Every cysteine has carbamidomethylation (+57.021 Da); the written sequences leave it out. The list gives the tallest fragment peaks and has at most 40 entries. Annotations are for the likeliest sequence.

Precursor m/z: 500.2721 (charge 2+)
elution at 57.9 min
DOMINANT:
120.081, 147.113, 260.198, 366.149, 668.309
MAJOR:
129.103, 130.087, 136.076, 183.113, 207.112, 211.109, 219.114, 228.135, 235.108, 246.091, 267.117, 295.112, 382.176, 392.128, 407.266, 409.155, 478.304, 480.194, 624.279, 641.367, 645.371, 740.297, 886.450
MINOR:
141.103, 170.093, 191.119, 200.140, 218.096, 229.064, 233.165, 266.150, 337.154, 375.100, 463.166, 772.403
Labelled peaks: 147.113 y_1, 260.198 y_2, 407.266 y_3, 478.304 y_4, 641.367 y_5, 772.403 y_6, 886.450 y_7, 228.135 b_2, 129.103 y_1-H2O, 130.087 y_1-NH3, 211.109 b_2-NH3, 200.140 a_2, 366.149 internal-MYA, 382.176 internal-YAF, 409.155 internal-NMY, 480.194 internal-NMYA, 120.081 immonium F, 136.076 immonium Y
Interpretation: INMYAFLK (confidence 99%)
Modifications: none | Formula: C48H74N10O11S | Mass error: +3.7 ppm | Intensity explained: 55% | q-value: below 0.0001 | Protein match: Leucine-rich repeat domain-containing protein (HMPREF9195_01438, A0AA87NLN1)

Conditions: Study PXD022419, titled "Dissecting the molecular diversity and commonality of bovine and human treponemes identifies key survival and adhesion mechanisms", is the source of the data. Sample conditions: material: cell pellet. The protein sample was treated with trypsin for digestion. Mass spectrometer: Q Exactive.